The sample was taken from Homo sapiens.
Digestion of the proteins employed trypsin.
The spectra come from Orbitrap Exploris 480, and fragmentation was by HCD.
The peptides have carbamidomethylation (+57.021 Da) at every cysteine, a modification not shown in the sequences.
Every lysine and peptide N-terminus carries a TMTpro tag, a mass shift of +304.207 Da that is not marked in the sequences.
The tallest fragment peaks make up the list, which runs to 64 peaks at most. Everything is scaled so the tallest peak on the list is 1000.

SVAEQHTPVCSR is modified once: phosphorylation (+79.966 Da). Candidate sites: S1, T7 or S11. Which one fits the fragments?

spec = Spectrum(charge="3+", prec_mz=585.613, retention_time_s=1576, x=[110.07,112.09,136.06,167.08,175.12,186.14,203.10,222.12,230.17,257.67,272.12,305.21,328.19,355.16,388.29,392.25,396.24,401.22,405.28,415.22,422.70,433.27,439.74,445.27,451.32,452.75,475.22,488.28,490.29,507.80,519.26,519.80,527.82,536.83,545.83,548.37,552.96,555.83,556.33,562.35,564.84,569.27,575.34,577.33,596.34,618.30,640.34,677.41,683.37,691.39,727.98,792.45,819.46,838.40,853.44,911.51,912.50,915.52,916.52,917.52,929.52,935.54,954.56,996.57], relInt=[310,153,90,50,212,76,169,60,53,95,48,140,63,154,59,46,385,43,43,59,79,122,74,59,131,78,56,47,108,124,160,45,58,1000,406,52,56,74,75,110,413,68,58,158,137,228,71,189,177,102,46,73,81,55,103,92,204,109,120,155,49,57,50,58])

The modification resides on T7; written in full, SVAEQHT(+79.97)PVCSR. Supporting ion data: b7^2 at 569.27 and y5 at 618.30. Fit: T7, not S11. A modification at T7 accounts for b3 at 562.35, b4 at 691.39 and b5 at 819.46, whereas one at S1 does not.

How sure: confident, 98%
Peak labels: imm H at 110.07, imm R-NH3 at 112.09, y1 at 175.12, whole tag at 305.21, b1 at 392.25, p-H3PO4^3 at 552.96, b3 at 562.35, b7^2 at 569.27, y5 at 618.30, b4 at 691.39, b5 at 819.46, y7-H3PO4 at 838.40